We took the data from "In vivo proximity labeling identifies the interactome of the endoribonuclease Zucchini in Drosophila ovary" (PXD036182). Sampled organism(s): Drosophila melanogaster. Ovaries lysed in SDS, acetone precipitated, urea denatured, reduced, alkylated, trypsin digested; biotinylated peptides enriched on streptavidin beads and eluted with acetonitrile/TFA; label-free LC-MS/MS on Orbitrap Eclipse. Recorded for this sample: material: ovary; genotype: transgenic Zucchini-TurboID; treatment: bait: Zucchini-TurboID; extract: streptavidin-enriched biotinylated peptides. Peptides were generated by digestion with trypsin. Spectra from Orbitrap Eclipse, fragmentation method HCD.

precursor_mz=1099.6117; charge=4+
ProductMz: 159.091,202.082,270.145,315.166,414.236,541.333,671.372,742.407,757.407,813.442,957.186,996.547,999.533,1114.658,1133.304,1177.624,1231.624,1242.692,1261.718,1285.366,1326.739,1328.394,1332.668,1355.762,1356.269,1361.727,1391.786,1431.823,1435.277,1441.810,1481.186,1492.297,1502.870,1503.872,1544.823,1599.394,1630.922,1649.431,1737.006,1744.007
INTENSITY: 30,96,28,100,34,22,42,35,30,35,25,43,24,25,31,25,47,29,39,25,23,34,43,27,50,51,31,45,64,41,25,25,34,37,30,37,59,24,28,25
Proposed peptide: SNIVKEAAWTVSNITAGNQKQIQAVIQAGIFQQLRTVLEK
Assignment confidence: probable
Theoretical neutral mass: 4394.4074 Da; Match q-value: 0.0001; Neutral mass: 4394.418 Da; Stretches of unproven order: S1-N2, T10-I14, T15-A16, G17-I22, Q23-V25, G29-I30, Q32-K40
Peak identities:
159.091 Imm-W
202.082 b2
315.166 b3
414.236 b4
671.372 b6
742.407 b7
757.407 b14++
813.442 b8
999.533 b9
1114.658 y9
1177.624 b22++
1261.718 y10
1285.366 y35+++
1355.762 y24++
1356.269 y24++ isotope
1431.823 y12
1441.810 y26++
1502.870 y13
1503.872 y13 isotope
1630.922 y14
1744.007 y15